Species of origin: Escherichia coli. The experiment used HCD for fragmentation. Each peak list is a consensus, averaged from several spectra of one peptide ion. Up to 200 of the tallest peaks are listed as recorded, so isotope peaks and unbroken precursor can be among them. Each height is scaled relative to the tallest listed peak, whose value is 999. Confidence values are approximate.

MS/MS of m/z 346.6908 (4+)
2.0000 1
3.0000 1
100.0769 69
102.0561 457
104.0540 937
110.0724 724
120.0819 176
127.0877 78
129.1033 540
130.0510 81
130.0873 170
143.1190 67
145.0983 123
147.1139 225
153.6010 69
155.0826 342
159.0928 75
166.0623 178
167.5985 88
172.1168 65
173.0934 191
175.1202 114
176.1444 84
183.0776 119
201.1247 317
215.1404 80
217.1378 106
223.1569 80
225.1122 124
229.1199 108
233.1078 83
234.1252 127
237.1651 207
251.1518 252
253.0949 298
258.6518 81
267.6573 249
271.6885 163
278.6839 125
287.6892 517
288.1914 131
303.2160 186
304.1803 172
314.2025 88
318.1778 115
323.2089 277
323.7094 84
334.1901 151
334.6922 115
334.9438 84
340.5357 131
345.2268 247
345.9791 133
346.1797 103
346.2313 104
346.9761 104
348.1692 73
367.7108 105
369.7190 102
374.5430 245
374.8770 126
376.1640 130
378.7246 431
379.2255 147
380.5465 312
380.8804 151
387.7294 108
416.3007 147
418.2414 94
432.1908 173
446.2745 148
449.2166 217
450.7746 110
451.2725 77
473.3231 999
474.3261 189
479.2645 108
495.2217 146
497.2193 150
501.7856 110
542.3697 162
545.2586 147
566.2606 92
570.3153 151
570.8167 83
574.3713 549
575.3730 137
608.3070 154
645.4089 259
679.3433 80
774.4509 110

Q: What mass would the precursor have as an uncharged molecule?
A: Subtract 1.00728 from the m/z and multiply the result by 4: 1382.734 Da.

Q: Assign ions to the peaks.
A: 147.11 is y1 | 303.22 is y2 | 416.30 is y3 | 473.32 is y4 | 237.17 is y4^2 | 574.37 is y5 | 287.69 is y5^2 | 645.41 is y6 | 323.21 is y6^2 | 774.45 is y7 | 387.73 is y7^2 | 501.79 is y9^2 | 570.32 is y10^2 | 380.55 is y10^3 | 418.24 is y11^3 | 497.22 is b4 | 129.10 is y1-18 | 130.09 is y1-17 | 278.68 is y5-18^2 | 314.20 is y6-18^2 | 378.72 is y7-18^2 | 217.14 is a2 | 145.10 is int AT-28 | 155.08 is int AT-18 | 173.09 is int AT | 201.12 is int DL-28 | 223.16 is int IH-28 | 229.12 is int DL | 251.15 is int IH | 253.09 is int HD | 479.26 is int IHDL | 495.22 is int HDLE | 102.06 is imm(E) | 104.05 is imm(M) | 110.07 is imm(H) | 288.19 is y5^2 13C | 323.71 is y6^2 13C | 379.23 is y7-18^2 13C | 380.88 is y10^3 13C | 474.33 is y4 13C | 570.82 is y10^2 13C | 575.37 is y5 13C

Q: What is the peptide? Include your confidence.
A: {"MIHDLEATGIRK": "near certain, 99%"}

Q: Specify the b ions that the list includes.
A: b4.